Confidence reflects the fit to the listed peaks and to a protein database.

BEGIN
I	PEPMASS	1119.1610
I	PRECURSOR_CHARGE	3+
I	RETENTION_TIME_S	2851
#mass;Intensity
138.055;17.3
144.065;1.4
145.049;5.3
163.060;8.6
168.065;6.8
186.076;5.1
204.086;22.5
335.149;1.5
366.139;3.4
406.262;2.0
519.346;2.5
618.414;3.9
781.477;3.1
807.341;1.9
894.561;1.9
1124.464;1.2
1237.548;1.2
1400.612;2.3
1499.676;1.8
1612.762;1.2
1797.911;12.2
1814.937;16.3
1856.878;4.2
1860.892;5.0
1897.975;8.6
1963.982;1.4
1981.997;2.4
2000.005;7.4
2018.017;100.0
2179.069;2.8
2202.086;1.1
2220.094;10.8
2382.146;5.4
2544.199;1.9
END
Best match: (+304.21)-TIVYLN(+1540.53)GSAQEC(+57.02)R
Confidence: probable
Formula: C129[13C]7H224N22[15N]2O70S
Precursor error: +0.3 ppm
Intensity explained: 69%
Bonds covered: 7 of 12
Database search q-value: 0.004
Protein: 5'-nucleotidase (Nt5e, P21588)
Annotated peaks: 138.06 ox HexNAc fragment | 144.07 ox HexNAc fragment | 168.07 ox HexNAc-2H2O | 186.08 ox HexNAc-H2O | 204.09 ox HexNAc | 335.15 y2 | 366.14 ox HexHexNAc | 406.26 b1 | 519.35 b2 | 618.41 b3 | 781.48 b4 | 807.34 y7 | 894.56 b5 | 1814.94 Y0 | 2018.02 Y1

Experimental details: The analysed material came from Rattus norvegicus. Recorded for this sample: material: hippocampus; time: aged (70 weeks old at start); tmt mix: ethanol gavage and water gavage rats; fraction: 24. The proteins were cleaved with trypsin. Mass spectrometer used: Q Exactive HF.